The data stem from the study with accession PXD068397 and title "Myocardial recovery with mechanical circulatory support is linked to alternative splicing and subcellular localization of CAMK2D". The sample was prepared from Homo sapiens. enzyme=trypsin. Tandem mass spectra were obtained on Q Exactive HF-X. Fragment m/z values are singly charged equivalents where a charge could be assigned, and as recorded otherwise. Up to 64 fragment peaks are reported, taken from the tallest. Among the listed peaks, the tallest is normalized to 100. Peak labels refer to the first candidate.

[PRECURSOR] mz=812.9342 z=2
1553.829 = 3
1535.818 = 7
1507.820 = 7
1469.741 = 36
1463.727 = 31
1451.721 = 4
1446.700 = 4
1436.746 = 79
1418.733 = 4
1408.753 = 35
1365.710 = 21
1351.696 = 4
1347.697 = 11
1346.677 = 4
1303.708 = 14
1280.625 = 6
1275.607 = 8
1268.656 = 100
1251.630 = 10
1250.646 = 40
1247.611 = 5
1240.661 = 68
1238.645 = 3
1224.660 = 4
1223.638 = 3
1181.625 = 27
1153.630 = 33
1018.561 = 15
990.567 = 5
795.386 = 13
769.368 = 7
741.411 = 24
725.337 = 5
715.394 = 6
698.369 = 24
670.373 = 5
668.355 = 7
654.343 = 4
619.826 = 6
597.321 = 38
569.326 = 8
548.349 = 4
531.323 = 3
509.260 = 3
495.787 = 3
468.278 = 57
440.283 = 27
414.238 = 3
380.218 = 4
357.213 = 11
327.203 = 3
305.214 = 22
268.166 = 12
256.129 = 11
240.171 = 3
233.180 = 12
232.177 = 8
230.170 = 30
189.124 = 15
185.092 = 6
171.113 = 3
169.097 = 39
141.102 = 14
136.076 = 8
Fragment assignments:
136.076: immonium Y
171.113: y2-H2O
189.124: y2
256.129: int(SPA)
268.166: int(PAV)
305.214: cleaved tag
357.213: y4
531.323: b2-NH3
548.349: b2
990.567: a7
1018.561: b7
1153.630: a8
1181.625: b8
1240.661: a9
1250.646: b9-H2O
1251.630: b9-NH3
1268.656: b9
1347.697: b10-H2O
1365.710: b10
1408.753: a11
1418.733: b11-H2O
1436.746: b11
1507.820: a12
1535.818: b12
Rank 1: [+304.2071]-SRPQASSYSPAVA
ID confidence: near certain, 99%
Elemental formula: C64[13C]7H114N18[15N]2O23
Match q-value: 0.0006
From protein: Isoform 2 of LIM domain-binding protein 3 (LDB3, O75112-2)
Cleavage: one end was not made by the enzyme
Order taken from the database: S1-R2, P3-S7